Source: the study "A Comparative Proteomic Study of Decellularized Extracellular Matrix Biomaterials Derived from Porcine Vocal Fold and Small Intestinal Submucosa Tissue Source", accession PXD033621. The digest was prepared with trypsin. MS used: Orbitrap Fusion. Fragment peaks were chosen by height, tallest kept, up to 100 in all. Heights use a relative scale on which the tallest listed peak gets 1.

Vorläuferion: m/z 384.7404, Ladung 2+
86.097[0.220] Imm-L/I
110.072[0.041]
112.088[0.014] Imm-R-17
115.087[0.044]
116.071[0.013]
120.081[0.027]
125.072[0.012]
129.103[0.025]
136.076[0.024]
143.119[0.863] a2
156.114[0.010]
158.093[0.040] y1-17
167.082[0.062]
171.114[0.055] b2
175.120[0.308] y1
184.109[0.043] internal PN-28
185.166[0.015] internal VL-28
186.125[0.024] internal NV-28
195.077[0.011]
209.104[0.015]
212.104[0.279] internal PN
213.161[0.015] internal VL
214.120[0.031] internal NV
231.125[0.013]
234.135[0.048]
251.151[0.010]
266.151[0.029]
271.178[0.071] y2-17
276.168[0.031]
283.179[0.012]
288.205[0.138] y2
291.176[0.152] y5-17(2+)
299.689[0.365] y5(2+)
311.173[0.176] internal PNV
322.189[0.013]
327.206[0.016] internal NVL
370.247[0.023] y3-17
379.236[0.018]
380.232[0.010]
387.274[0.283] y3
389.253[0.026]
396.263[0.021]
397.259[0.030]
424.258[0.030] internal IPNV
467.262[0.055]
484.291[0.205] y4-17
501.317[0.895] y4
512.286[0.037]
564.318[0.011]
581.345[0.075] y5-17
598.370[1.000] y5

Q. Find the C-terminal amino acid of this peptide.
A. R = arginine.

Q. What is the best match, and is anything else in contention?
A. {"GIPNVLR": "95%"}

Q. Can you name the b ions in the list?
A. b2.